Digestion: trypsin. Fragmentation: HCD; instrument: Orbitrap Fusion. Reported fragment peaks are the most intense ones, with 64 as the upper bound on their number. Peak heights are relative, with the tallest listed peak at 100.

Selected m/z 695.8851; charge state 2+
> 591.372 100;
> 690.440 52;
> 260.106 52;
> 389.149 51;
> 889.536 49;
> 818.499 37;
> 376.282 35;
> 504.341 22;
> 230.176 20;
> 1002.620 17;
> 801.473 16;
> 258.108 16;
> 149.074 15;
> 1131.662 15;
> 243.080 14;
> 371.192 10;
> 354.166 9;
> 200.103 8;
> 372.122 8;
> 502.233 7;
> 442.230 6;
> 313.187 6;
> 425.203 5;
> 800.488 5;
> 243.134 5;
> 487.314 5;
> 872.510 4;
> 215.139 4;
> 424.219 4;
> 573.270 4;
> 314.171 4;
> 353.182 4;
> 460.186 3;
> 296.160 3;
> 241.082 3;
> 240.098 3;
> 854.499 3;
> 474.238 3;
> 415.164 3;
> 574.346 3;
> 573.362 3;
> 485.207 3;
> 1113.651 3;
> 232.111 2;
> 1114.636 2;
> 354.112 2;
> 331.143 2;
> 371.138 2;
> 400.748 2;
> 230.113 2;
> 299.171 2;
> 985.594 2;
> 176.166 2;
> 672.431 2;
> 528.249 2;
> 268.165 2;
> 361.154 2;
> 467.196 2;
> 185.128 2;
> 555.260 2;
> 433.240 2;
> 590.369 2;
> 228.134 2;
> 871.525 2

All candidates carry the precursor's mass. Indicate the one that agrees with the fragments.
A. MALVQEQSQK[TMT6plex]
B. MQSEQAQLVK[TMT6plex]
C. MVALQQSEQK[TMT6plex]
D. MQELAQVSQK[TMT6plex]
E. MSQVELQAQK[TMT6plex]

(D)
Ion matches (b and y): 3 for A, 3 for B, 2 for C, 12 for D and 2 for E.

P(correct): 99%
Peak labels:
591.372: y3
690.440: y4
260.106: b2
389.149: b3
889.536: y6
818.499: y5
376.282: y1
504.341: y2
1002.620: y7
801.473: y5-NH3
258.108: internal-QE
1131.662: y8
243.080: b2-NH3
371.192: internal-QEL
200.103: internal-AQ
372.122: b3-NH3
502.233: b4
442.230: internal-QELA
313.187: internal-LAQ
800.488: y5-H2O
243.134: internal-EL
487.314: y2-NH3
872.510: y6-NH3
215.139: internal-EL-CO
573.270: b5
314.171: internal-ELA
353.182: internal-QEL-H2O
296.160: internal-ELA-H2O
240.098: internal-QE-H2O
474.238: a4
574.346: y3-NH3
573.362: y3-H2O
485.207: b4-NH3
1113.651: y8-H2O
232.111: a2
1114.636: y8-NH3
371.138: b3-H2O
400.748: y5-H2O^2
230.113: internal-QE-CO
299.171: internal-AQV
985.594: y7-NH3
672.431: y4-H2O
361.154: a3
185.128: internal-LA
555.260: b5-H2O
228.134: internal-QV
871.525: y6-H2O